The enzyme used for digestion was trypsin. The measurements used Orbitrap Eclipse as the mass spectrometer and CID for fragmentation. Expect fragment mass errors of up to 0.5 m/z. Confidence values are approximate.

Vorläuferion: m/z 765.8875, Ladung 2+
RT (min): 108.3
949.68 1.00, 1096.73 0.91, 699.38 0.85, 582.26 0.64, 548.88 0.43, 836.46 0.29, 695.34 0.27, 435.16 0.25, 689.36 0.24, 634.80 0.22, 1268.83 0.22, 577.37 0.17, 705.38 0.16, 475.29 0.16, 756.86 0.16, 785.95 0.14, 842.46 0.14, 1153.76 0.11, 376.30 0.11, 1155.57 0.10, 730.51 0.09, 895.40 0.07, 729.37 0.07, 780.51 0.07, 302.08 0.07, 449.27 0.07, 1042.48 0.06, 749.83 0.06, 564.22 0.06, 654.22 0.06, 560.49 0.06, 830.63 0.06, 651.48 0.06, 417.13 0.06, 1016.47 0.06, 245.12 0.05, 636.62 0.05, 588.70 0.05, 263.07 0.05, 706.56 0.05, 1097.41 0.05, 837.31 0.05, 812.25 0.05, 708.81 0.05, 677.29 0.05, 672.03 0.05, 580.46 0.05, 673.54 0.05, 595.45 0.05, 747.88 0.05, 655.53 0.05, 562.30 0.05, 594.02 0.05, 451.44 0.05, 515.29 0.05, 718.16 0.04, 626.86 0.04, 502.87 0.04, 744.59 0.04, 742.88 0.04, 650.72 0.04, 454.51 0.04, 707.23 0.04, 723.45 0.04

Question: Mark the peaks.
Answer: 263.07 -> y2 +ED, 435.16 -> y4 +GD, 582.26 -> y5 +F, 695.34 -> y6 +L, 842.46 -> y7 +F, 1042.48 -> y9 +AE, 1155.57 -> y10 +L, 376.30 -> b1 +(tmtpro)-A, 560.49 -> b3 +LA, 689.36 -> b4 +E, 836.46 -> b5 +F, 949.68 -> b6 +L, 1096.73 -> b7 +F, 1153.76 -> b8 +G, 1268.83 -> b9 +D, 245.12 -> y2-H2O, 417.13 -> y4-H2O, 564.22 -> y5-H2O, 677.29 -> y6-H2O, 756.86 -> p-H2O++, 837.31 -> b5 iso1

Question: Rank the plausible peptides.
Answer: (tmtpro)-ALAEFLFGDED, probability 99%

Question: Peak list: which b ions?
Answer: b1, b3, b4, b5, b6, b7, b8 and b9.

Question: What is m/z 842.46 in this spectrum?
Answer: m/z 842.46 is y7: the last 7 residues (FLFGDED), charge 1+.

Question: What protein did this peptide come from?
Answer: NDP-hexose 4-ketoreductase (DEJ49_20595, A0A5P2CJW6), residues 561 to 571 (not unique: other genes encoding it, 2).